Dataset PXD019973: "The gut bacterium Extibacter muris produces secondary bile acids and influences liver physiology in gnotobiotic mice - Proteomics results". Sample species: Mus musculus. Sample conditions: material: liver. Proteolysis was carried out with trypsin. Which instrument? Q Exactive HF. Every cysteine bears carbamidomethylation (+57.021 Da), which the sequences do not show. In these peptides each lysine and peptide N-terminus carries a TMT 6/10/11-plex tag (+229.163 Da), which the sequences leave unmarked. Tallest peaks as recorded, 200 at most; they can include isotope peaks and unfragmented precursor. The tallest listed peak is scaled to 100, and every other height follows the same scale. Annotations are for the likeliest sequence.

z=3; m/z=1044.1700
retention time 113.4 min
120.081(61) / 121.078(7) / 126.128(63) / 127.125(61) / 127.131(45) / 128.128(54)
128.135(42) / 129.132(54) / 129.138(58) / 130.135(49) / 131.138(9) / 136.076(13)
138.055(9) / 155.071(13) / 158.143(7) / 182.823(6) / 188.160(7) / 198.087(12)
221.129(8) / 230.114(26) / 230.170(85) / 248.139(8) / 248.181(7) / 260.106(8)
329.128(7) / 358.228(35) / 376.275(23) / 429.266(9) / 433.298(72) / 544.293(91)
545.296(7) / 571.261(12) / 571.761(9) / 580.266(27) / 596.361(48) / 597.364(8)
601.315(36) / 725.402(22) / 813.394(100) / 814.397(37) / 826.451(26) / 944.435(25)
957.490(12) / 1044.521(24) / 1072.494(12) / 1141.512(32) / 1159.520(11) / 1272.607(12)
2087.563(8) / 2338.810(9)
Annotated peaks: y1 +K 376.28, y2 +G 433.30, y3 +Y 596.36, y4 +E 725.40, y5 +T 826.45, y6 +M 957.49, b1 +Q 358.23, b2 +A 429.27, b3 +D 544.29, b4 +G 601.32, b6 +PD 813.39, b7 +M 944.44, b8 +Q 1072.49, b9 +S 1159.52, b10 +L 1272.61, b9-H2O 1141.51, int. TQ 230.11, int. MQ 260.11, immonium F 120.08, immonium Y 136.08, whole tag 230.17, tag reporter 126.13, tag reporter 127.13, tag reporter 127.13, tag reporter 128.13, tag reporter 128.14, tag reporter 129.13, tag reporter 129.14, tag reporter 130.14, tag reporter 131.14, b3 isotope 545.30, y3 isotope 597.36, b6 isotope 814.40
Assignment: QADGPDMQSLFTQYFQSMTEYGK
Certainty: 99%
Also possible: -
Monoisotopic mass: 3129.4829 Da
Error: +1.7 ppm
Explained intensity: 87%
Bond coverage: 15 of 22
From protein: Apolipoprotein A-II (Apoa2, A7YL62)
Observed mass: 3129.488 Da
Order not shown by the fragments: P5-D6, F11-S17